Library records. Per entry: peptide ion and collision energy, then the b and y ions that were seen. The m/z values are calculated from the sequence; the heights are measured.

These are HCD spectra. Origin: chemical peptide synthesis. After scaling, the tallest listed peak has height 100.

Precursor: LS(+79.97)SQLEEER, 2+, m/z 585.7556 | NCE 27
```text
'675.331','100' y5
'562.247','93' y4
'890.421','42' y7
'433.204','37' y3
'803.389','30' y6
'304.162','28' y2
'281.090','17' b2
'1057.420','17' y8
'175.119','10' y1
'496.180','7' b4
'402.198','6' y6^2
```

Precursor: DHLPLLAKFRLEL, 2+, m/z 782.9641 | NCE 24
```text
'366.177','100' b3
'1199.751','75' y10
'253.093','52' b2
'725.451','41' y12^2
'656.921','21' y11^2
'600.379','19' y10^2
'717.417','19' b12^2
'876.530','12' y7
'677.398','7' y5
'689.398','6' b6
'760.435','6' b7
'805.493','6' y6
'1312.835','5' y11
'576.314','4' b5
'652.896','4' b11^2
'530.330','3' y4
'596.353','3' b10^2
'888.530','3' b8
'989.614','3' y8
'132.102','2' y1
'1102.698','2' y9
```

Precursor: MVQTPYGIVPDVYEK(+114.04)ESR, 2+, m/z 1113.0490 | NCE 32
```text
'1236.585','100' y9
'1335.654','36' y10
'1765.875','29' y14
'1024.506','19' y7
'359.175','15' b3
'1505.759','14' y12
'231.116','7' b2
'460.222','7' b4
'925.437','7' y6
'1448.738','7' y11
'633.331','6' y4
'1668.823','6' y13
'618.796','4' y9^2
'762.374','4' y5
'262.151','3' y2
'883.441','3' y14^2
'890.444','3' b8
'1139.533','3' y8
'1866.923','3' y15
'175.119','2' y1
'391.194','2' y3
'668.331','1' y10^2
'777.360','1' b7
'989.512','1' b9
```

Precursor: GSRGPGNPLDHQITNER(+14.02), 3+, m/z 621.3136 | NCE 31
```text
'951.464','100' b10
'626.300','95' b7
'774.410','91' y6
'608.794','80' b12^2
'646.352','78' y5
'456.238','67' y7^2
'533.268','52' y4
'1026.496','49' y8
'362.180','46' b8^2
'544.765','41' b11^2
'189.135','39' y1
'911.469','36' y7
'618.820','29' y10^2
'665.337','24' b13^2
'836.437','20' b9
'513.752','18' y8^2
'781.390','17' y14^2
'1088.523','16' b11
'837.403','15' b16^2
'476.236','7' b10^2
'772.882','6' b15^2
'301.162','5' b3
'432.220','5' y3
```